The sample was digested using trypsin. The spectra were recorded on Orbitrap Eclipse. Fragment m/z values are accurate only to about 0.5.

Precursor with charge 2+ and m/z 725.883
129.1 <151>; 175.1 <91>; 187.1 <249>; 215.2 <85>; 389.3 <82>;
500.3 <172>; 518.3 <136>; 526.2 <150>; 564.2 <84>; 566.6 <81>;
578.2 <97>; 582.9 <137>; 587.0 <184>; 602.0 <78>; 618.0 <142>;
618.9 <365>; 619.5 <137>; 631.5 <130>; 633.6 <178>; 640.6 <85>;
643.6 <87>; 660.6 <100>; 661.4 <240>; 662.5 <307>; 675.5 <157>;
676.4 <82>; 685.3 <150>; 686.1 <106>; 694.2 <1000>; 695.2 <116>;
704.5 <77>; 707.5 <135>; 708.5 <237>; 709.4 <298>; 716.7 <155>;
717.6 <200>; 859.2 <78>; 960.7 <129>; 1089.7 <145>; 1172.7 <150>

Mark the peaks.
y1 +R: 175.1
y3 +TI: 389.3
y4 +E: 518.3
y5 +L: 631.5
y8 +SNK: 960.7
y9 +E: 1089.7
y10 2+ +M[Oxidation]: 618.9
b2 +TL: 215.2
b5 +M[Oxidation]ES: 578.2
y4-H2O: 500.3
a2: 187.1
y11 2+ or b6-NH3: 675.5

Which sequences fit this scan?
TLM[Oxidation]ESNKLETIR (99%)

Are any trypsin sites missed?
The count is 1, after K7.

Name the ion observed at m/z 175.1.
mz=175.1; ion=y1; description=the last residue (R), charge 1+

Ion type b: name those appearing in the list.
b2 and b5.